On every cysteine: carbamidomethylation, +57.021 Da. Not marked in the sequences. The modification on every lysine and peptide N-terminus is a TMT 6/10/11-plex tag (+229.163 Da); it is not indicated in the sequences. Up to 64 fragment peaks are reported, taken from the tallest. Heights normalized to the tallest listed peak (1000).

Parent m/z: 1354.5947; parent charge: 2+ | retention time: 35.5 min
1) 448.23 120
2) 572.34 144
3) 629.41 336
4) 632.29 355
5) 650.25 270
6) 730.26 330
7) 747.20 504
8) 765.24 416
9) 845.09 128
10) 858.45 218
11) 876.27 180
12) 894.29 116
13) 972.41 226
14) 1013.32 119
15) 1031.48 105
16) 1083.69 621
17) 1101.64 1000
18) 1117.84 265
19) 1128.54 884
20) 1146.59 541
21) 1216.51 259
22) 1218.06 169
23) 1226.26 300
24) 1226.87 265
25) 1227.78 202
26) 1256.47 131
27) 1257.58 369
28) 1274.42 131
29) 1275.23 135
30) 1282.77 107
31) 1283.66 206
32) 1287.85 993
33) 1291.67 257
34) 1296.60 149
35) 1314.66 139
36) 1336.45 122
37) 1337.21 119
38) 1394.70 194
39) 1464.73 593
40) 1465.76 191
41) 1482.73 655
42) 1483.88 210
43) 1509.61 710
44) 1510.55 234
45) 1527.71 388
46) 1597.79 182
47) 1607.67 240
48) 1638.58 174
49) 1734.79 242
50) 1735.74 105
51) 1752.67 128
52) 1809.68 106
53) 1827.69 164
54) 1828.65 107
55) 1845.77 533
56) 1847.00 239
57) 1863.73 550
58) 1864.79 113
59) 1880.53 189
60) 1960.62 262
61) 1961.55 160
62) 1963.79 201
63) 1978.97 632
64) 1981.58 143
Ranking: {"FAS[Phospho]DDEHDEHDENGATGPVK": "99%"}
Chemical formula: C105[13C]8H169N28[15N]2O45P
Theoretical neutral mass: 2707.1805 Da
Share of listed intensity explained: 56%
Bonds covered: 12 of 19
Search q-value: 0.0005
Protein match: Lupus La protein (SSB, P05455)
Protein positions: 364-383
Species: Homo sapiens
Assigned peaks: 448.23: b2; 572.34: y3; 629.41: y4; 632.29: b4-H3PO4; 730.26: b4; 747.20: b5-H3PO4; 845.09: b5; 858.45: y7; 876.27: b6-H3PO4; 972.41: y8; 1013.32: b7-H3PO4; 1101.64: y9; 1128.54: b8-H3PO4; 1216.51: y10; 1226.26: b8; 1257.58: b9-H3PO4; 1394.70: b10-H3PO4; 1482.73: y12; 1483.88: y12+i; 1509.61: b11-H3PO4; 1510.55: b11-H3PO4+i; 1597.79: y13; 1607.67: b11; 1638.58: b12-H3PO4; 1734.79: y14; 1735.74: y14+i; 1752.67: b13-H3PO4; 1809.68: b14-H3PO4; 1863.73: y15; 1864.79: y15+i; 1960.62: b15-H2O; 1961.55: b15-H2O+i; 1978.97: y16

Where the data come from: Sample source (organism): Homo sapiens. The study examines how short (3 h) amino acid withdrawal remodels the phosphoproteome of cytosolic and nuclear fractions of HEK293T cells. Fractionated samples from fed and starved cells were combined by TMT labelling, enriched for phosphopeptides and split into high-pH fractions. Sample details: strain: HEK293T; material: cells; extract: phosphopeptide enrichment (Fe-NTA); fraction: 2. Digestion enzyme: trypsin. Fragmentation was carried out by CID, with Orbitrap Fusion Lumos as the instrument. Low-resolution MS/MS; allow 0.5 m/z on fragment masses.